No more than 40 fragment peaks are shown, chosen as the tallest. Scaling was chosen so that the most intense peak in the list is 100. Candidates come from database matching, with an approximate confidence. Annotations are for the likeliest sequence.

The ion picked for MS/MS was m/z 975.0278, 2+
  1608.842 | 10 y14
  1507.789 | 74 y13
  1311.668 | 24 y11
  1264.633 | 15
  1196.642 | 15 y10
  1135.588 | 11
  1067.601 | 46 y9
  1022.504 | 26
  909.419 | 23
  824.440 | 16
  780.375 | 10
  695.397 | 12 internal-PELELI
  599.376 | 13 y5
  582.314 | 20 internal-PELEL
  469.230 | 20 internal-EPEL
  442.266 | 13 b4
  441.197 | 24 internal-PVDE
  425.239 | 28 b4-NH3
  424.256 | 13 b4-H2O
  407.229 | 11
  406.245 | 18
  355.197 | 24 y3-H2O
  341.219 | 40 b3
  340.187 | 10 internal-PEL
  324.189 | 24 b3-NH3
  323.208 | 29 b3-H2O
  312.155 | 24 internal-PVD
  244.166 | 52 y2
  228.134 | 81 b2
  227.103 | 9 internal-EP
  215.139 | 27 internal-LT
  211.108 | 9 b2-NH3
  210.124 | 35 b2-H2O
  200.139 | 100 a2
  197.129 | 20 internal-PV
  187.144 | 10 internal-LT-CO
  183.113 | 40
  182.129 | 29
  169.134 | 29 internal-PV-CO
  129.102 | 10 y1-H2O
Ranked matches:
  QVLTPVDEPELELIEPK	99%
Chemical formula: C88H145N19O30 | Theoretical neutral mass: 1948.0405 Da | Mass error: +0.3 ppm | Explained intensity: 81% | Order not shown by the fragments: Q1-V2, P5-V6, P9-E12, L13-E15, P16-K17

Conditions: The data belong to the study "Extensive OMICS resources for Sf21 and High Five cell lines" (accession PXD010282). Species listed for the study: Spodoptera frugiperda and Trichoplusia ni. Recorded for this sample: strain: Sf21; material: cells; extract: tryptic peptides, high pH reversed-phase prefractionated; method: MaxQuant Andromeda peak list, HCD FTMS. The peptides result from digestion with trypsin. Fragments with a clear isotope pattern were recalculated as singly charged ions.